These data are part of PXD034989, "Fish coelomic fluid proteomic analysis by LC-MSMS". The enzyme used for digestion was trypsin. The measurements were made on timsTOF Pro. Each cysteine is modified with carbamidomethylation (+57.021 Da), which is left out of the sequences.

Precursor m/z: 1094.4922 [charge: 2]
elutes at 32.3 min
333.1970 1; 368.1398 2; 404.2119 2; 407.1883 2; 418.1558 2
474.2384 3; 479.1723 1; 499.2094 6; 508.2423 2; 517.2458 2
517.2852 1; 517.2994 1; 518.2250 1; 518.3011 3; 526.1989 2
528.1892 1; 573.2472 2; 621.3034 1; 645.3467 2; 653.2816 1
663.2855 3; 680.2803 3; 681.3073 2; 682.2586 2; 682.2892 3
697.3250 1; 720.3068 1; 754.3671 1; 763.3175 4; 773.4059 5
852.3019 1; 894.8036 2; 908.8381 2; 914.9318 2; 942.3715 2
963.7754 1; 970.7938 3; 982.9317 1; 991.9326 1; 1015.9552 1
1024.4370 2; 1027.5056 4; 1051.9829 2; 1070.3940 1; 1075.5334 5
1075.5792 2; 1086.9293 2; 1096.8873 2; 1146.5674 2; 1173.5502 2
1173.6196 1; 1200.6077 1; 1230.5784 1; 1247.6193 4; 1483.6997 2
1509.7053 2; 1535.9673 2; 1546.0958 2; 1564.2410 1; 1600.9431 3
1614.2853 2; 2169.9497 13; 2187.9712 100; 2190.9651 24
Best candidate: SADSGVYTCTASSQQQLEQK (prob. 90%)
PTMs: only the fixed ones
Molecular formula: C88H142N26O37S
Theoretical neutral mass: 2186.9750 Da
Error: -2.3 ppm
Explained intensity: 52%
Backbone bonds with an ion: 9 of 19
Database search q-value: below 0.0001
What each peak is:
333.1970 1 <?>; 368.1398 2 <?>; 404.2119 2 <y3>; 407.1883 2 <?>; 418.1558 2 <b5>
474.2384 3 <?>; 479.1723 1 <?>; 499.2094 6 <b6-H2O>; 508.2423 2 <?>; 517.2458 2 <?>
517.2852 1 <?>; 517.2994 1 <y4>; 518.2250 1 <?>; 518.3011 3 <?>; 526.1989 2 <?>
528.1892 1 <?>; 573.2472 2 <?>; 621.3034 1 <?>; 645.3467 2 <y5>; 653.2816 1 <?>
663.2855 3 <?>; 680.2803 3 <b7>; 681.3073 2 <?>; 682.2586 2 <?>; 682.2892 3 <?>
697.3250 1 <?>; 720.3068 1 <?>; 754.3671 1 <?>; 763.3175 4 <b8-H2O>; 773.4059 5 <y6>
852.3019 1 <?>; 894.8036 2 <?>; 908.8381 2 <?>; 914.9318 2 <?>; 942.3715 2 <?>
963.7754 1 <?>; 970.7938 3 <?>; 982.9317 1 <?>; 991.9326 1 <?>; 1015.9552 1 <?>
1024.4370 2 <?>; 1027.5056 4 <?>; 1051.9829 2 <?>; 1070.3940 1 <?>; 1075.5334 5 <y9>
1075.5792 2 <?>; 1086.9293 2 <?>; 1096.8873 2 <?>; 1146.5674 2 <y10>; 1173.5502 2 <?>
1173.6196 1 <?>; 1200.6077 1 <?>; 1230.5784 1 <y11-NH3>; 1247.6193 4 <y11>; 1483.6997 2 <?>
1509.7053 2 <?>; 1535.9673 2 <?>; 1546.0958 2 <?>; 1564.2410 1 <?>; 1600.9431 3 <?>
1614.2853 2 <?>; 2169.9497 13 <?>; 2187.9712 100 <parent>; 2190.9651 24 <?>